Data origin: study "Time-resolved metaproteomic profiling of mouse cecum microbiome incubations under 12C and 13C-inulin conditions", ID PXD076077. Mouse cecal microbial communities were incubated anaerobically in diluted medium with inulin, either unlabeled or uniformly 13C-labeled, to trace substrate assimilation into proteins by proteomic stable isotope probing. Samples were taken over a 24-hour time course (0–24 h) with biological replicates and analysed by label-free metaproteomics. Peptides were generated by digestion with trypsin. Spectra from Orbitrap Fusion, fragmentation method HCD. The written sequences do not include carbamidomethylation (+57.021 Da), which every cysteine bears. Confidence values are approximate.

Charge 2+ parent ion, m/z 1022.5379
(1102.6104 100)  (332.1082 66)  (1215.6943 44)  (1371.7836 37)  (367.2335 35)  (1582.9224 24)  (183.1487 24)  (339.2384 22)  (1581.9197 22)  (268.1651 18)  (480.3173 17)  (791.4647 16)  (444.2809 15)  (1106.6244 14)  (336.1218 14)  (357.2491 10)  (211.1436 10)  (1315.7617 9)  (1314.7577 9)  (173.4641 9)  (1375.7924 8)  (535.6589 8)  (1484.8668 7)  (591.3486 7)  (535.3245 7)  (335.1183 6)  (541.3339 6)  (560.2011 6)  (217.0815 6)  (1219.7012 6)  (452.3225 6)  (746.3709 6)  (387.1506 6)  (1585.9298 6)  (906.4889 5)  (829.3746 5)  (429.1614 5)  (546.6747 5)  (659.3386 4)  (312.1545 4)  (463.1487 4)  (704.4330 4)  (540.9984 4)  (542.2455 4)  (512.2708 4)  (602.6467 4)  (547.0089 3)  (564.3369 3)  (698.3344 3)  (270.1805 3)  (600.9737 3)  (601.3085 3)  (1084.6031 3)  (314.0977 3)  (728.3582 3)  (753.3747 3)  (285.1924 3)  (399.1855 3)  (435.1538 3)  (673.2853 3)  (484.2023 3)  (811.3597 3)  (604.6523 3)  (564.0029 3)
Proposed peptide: TDDMPIGVIPVDSLFSPIK
Certainty: secure, 99%
Close rivals: none found
PTMs: none | Theoretical neutral mass: 2043.0598 Da | Precursor mass error: +0.7 ppm | Matched intensity: 78%
What each peak is:
1102.6104: y10
332.1082: b3
1215.6943: y11
1371.7836: y13
367.2335: PIGV internal
1582.9224: y15 isotope
183.1487: PI-CO internal
339.2384: y3-H2O
1581.9197: y15
268.1651: PIG internal
480.3173: PIGVI internal
791.4647: y7
444.2809: y4
357.2491: y3
211.1436: PI internal
1315.7617: y12 isotope
1314.7577: y12
1484.8668: y14
591.3486: y5
560.2011: b5
217.0815: b2
906.4889: y8
829.3746: b8
659.3386: PVDSLF internal
312.1545: PVD internal
463.1487: b4
704.4330: y6
512.2708: PVDSL internal
270.1805: IGV internal
1084.6031: y10-H2O
314.0977: b3-H2O
399.1855: PVDS internal
435.1538: a4
673.2853: b6
811.3597: b8-H2O